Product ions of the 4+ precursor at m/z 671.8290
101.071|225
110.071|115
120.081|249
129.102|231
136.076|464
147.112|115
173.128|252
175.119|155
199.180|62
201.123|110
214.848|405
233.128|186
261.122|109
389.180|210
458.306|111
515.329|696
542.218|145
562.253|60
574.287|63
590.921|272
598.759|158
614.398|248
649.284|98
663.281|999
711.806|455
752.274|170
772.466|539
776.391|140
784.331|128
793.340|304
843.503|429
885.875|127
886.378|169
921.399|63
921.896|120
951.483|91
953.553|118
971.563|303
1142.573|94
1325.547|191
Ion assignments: 175.119 y1, 458.306 y4, 515.329 y5, 614.398 y6, 772.466 y8, 843.503 y9, 971.563 y11, 752.274 b6, 542.218 b9 2+, 598.759 b10 2+, 1325.547 b11, 663.281 b11 2+, 711.806 b12 2+, 793.340 b13 2+, 885.875 b15 2+, 590.921 b15 3+, 921.399 b16 2+, 953.553 y11-H2O, 784.331 b13-H2O 2+, 233.128 int(PY-CO), 261.122 int(PY), 389.180 int(PYQ), 574.287 int(PSFIE), 101.071 Q immonium, 110.071 H immonium, 120.081 F immonium, 136.076 Y immonium, 886.378 b15 2+ isotope, 921.896 b16 2+ isotope
Candidate peptides:
1) M(ox)ESHNHPSFIEPYQGAATGVGGILR [90%]
Elemental formula: C117H178N34O37S; Calculated mass: 2683.2813 Da; Mass error: +2.1 ppm; Residues the ladder does not order: M1-H6, P7-F9, T18-G19, G22-L24

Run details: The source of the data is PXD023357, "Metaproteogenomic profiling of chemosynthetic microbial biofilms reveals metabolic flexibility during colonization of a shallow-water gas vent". Proteins extracted in Laemmli buffer with DTT, sonication, 95 °C, then urea; SDS-PAGE in-gel tryptic digest; label-free nanoLC-MS/MS on C18 with Q Exactive HF, data-dependent top-20 HCD; X!Tandem search against metagenomes. The sample: organism: microbial mat metagenome (Epsilon- and Gammaproteobacteria); material: filamentous microbial biofilm; setting: shallow-water marine gas vent, about 3 m depth; extract: total protein, Laemmli buffer and urea, in-gel trypsin digest; method: label-free nanoLC-MS/MS, C18, Q Exactive HF, data-dependent acquisition. The digest was prepared with trypsin.